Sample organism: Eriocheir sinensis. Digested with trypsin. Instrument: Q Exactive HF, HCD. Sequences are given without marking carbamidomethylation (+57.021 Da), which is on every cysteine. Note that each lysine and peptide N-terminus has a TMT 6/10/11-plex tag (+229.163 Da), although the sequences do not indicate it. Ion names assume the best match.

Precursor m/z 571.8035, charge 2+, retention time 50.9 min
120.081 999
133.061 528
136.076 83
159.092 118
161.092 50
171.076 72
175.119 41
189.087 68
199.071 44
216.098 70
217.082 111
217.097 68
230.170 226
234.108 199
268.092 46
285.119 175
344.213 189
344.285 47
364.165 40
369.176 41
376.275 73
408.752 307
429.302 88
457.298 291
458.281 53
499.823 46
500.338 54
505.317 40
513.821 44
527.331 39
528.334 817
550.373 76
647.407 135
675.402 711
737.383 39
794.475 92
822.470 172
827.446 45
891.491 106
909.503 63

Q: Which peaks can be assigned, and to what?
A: 120.08 -> immonium F; 528.33 -> b3; 675.40 -> b4; 133.06 -> y1; 457.30 -> b2; 230.17 -> intact tag; 234.11 -> y2; 344.21 -> b1; 822.47 -> b5; 647.41 -> a4; 217.08 -> y2-NH3; 891.49 -> b6-H2O; 794.48 -> a5; 429.30 -> a2; 171.08 -> internal ST-H2O; 216.10 -> y2-H2O; 189.09 -> internal ST; 909.50 -> b6; 500.34 -> a3; 161.09 -> internal ST-CO

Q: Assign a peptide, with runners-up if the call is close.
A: NLAFFSTN 99%

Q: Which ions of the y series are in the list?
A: y1 and y2.

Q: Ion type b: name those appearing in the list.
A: b1, b2, b3, b4, b5 and b6.

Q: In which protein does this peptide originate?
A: Sodium/potassium-transporting ATPase subunit alpha (R4VGQ9), residues 255 to 262.

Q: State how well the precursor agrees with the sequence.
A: Taking 571.8058 as the calculated m/z, the error equals -4.0 ppm.